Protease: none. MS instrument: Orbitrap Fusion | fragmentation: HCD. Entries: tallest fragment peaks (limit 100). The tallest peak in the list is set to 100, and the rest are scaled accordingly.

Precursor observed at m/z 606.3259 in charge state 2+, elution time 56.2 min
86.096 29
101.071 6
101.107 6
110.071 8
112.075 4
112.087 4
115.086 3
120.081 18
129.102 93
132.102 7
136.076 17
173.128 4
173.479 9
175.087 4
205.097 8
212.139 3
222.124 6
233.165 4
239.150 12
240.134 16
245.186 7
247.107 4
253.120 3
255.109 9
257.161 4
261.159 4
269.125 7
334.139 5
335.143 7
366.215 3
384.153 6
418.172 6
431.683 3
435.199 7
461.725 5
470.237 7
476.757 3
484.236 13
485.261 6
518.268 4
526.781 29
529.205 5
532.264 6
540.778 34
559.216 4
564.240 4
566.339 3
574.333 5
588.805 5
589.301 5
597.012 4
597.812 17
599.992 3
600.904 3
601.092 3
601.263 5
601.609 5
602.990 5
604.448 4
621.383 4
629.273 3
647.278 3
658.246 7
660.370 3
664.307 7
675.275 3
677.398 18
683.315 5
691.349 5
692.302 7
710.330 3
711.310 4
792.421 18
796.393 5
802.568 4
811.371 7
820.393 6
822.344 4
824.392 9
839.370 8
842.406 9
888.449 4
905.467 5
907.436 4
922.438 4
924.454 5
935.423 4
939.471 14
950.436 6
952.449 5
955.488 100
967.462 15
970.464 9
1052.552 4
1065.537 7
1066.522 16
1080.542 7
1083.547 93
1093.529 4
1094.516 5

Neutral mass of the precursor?
1210.637 Da [(m/z − 1.00728) × 2].

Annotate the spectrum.
955.488 = y7, 1083.547 = y8, 540.778 = b8(2+), 86.096 = Imm-L/I, 677.398 = y5, 120.081 = Imm-F, 792.421 = y6, 597.812 = p-NH3(2+), 136.076 = Imm-Y, 1066.522 = y8-NH3, 240.134 = b2-NH3, 967.462 = b7, 939.471 = a7, 484.236 = b7(2+), 239.150 = b2-H2O, 1065.537 = y8-H2O, 435.199 = YDR internal, 132.102 = y1, 1080.542 = b8, 245.186 = y2, 820.393 = b6, 101.071 = Imm-Q, 950.436 = b7-NH3, 101.107 = a1, 532.264 = b8-NH3(2+), 691.349 = b5, 257.161 = b2, 112.087 = Imm-R-NH3, 233.165 = FL-CO internal, 261.159 = FL internal, 564.240 = YDRE internal, 1052.552 = a8, 660.370 = y5-NH3

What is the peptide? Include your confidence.
KQYDREFLL (confidence 99%)

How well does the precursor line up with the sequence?
m/z (calc) = 606.3246; error = +2.2 ppm.

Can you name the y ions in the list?
y1, y2, y5, y6, y7 and y8.

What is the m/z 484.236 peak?
m/z 484.236 is identified as b7(2+), representing the first 7 residues (KQYDREF), charge 2+.